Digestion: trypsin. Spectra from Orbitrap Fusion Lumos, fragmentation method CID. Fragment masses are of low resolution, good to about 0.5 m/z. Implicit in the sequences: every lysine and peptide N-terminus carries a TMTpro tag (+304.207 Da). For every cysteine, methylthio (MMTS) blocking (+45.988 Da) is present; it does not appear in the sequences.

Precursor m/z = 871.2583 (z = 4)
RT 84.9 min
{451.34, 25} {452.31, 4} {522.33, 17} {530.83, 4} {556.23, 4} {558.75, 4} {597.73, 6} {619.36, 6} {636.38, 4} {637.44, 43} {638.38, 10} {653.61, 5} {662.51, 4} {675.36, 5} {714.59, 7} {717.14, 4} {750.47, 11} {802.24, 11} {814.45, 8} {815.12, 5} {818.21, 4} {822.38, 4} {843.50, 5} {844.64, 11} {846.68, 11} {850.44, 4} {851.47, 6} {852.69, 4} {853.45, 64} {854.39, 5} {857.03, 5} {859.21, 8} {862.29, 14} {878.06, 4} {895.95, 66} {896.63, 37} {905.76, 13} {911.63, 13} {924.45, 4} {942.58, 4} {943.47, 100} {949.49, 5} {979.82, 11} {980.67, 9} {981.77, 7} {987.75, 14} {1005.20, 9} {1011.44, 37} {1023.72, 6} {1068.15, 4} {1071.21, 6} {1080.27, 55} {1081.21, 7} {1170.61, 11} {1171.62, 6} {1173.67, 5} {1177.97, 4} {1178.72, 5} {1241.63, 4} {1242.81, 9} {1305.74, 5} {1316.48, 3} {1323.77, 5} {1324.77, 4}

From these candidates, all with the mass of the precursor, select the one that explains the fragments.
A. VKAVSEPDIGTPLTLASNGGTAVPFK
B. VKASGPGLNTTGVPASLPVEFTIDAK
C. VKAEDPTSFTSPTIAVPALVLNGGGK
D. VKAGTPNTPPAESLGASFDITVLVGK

Answer: B (VKASGPGLNTTGVPASLPVEFTIDAK). b and y ions matched to peaks: 6 for A, 18 for B, 4 for C and 3 for D.

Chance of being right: 0.98
Peak assignments: y1 (451.34), y1 M+1 (452.31), y2 (522.33), y3-18 (619.36), y3 (637.44), y3 M+1 (638.38), y4 (750.47), y13^2+ or b12^2+ (846.68), y5 (851.47), y14^2+ or b13^2+ (895.95), y15^2+ (924.45), b17^2+ (1080.27), b20^2+ (1242.81), y9-18 (1305.74), b21^2+ (1316.48)